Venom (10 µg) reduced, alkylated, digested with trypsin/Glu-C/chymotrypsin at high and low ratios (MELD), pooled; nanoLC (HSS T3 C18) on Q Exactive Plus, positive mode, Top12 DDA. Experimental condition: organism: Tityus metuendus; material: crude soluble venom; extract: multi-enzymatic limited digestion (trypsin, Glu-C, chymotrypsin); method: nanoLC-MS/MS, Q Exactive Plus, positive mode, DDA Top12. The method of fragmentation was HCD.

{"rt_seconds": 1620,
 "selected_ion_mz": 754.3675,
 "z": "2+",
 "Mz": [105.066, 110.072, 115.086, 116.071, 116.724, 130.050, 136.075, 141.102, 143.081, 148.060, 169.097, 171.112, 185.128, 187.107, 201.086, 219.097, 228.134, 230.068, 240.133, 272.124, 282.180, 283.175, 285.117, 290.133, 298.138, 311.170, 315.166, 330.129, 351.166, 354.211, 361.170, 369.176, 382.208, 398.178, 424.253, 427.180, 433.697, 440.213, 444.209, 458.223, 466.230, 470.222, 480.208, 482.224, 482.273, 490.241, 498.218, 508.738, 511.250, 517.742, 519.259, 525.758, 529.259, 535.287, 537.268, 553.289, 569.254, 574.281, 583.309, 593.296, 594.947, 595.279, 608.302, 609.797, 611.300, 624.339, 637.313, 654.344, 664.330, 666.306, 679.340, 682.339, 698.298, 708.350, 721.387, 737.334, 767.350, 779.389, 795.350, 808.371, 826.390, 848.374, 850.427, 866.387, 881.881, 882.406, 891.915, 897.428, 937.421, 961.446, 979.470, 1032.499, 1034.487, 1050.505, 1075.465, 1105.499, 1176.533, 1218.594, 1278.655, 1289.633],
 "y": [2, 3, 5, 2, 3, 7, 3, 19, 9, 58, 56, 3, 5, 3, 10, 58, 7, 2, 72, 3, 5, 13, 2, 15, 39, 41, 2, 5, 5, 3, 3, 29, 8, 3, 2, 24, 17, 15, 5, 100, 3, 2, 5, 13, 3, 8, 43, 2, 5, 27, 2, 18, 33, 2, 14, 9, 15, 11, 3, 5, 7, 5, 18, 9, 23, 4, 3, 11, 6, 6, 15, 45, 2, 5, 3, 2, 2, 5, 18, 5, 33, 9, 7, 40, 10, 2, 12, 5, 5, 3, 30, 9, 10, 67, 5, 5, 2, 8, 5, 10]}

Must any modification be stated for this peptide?
Modifications to report: none.

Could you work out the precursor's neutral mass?
That works out to 1506.720 Da: (m/z − 1.00728) × 2.

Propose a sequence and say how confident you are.
LAPAEEAPAEAPAAAE
Estimated confidence: firm

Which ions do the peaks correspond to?
ion	m/z
y5	458.223
internal APA	240.133
b11	1050.505
y1	148.060
y2	219.097
internal AP	169.097
b7	682.339
internal PAEEA	498.218
internal APAA	311.170
internal PAE	298.138
y9	826.390
y6	529.259
b10	979.470
internal APAE	369.176
internal PAEE	427.180
b6	611.300
internal AP-28	141.102
y3	290.133
y5-18	440.213
internal PAEAPA	537.268
a7	654.344
y2-18	201.086
b14	1289.633
b11-18	1032.499
internal AA	143.081
b13	1218.594
y1-18	130.050
b9	850.427
b7-18	664.330
y6-18	511.250
b8	779.389
internal AA-28	115.086
internal AEE	330.129
b2	185.128
y10	897.428
b3	282.180
b6-18	593.296
a6	583.309
internal PAEAP	466.230
y4	361.170
y3-18	272.124

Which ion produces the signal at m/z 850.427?
The ion observed at m/z 850.427 is b9. It represents the first 9 residues (LAPAEEAPA), charge 1+.